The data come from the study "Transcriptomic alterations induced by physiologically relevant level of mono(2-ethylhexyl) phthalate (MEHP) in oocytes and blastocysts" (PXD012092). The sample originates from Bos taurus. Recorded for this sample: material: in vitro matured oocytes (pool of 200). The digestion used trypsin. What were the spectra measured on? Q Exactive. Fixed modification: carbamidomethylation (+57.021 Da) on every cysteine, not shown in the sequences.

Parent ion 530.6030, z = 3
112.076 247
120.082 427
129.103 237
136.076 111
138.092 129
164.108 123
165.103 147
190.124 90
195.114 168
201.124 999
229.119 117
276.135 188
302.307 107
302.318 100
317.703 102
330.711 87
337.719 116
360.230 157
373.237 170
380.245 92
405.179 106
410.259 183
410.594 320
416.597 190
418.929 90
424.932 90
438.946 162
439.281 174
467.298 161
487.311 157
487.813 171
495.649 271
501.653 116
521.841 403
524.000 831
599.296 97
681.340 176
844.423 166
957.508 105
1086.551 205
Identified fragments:
y6	844.423
y7	957.508
y8	1086.551
y10^2	681.340
b2	229.119
y1-H2O	129.103
y9-NH3^2	599.296
a2	201.124
int FQE	405.179
immonium F	120.082
immonium Y	136.076
Call: DIFQEIYDKQYK, 90%
Monoisotopic mass: 1588.7773 Da; Precursor mass error: +6.2 ppm; Protein: Isocitrate dehydrogenase [NADP] cytoplasmic (IDH1, Q9XSG3); Residues: 225-236; Species: Bos taurus